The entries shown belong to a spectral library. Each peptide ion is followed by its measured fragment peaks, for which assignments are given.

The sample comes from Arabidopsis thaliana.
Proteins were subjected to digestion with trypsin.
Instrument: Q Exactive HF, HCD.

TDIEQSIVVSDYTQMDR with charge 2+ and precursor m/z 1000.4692
112.82 35
134.83 40
175.12 185 y1+
201.12 44 internal SI
216.10 35 internal QS
217.08 170 b2+
229.12 42 internal DI
240.10 73 internal EQ-H2O
243.13 137 internal IE
258.11 113 internal EQ
290.15 82 y2+
302.17 46 a3+
311.17 36
312.15 42 b3-H2O+
327.13 82 internal EQS-H2O
330.17 260 b3+
345.14 49 internal EQS
358.16 45
371.19 133 internal IEQ
399.19 137
411.22 34
412.22 34
413.20 47
421.19 112 y3+
422.20 56
431.21 52 a4+
440.22 115
441.20 64 b4-H2O+
458.23 57 internal IEQS
459.21 261 b4+
476.24 58
484.28 36
486.22 48 internal DIEQ
512.27 151
528.23 39
539.28 49
549.25 94 y4+
557.29 37
569.26 60 b5-H2O+
587.27 185 b5+
638.27 54
639.26 60
641.31 111
650.29 139 y5+
656.29 212 b6-H2O+
657.28 80 b6-NH3+
674.30 205 b6+
741.38 38
752.34 36
759.39 39 a7+
769.37 190 b7-H2O+
773.37 37
787.38 103 b7+
813.36 214 y6+
868.44 81 b8-H2O+
886.45 112 b8+
928.38 190 y7+
1015.41 900 y8+
1114.48 789 y9+
1213.55 999 y10+
1326.64 248 y11+
1413.67 324 y12+
1541.73 96 y13+
1670.78 36 y14+
Estimated probability: 0.99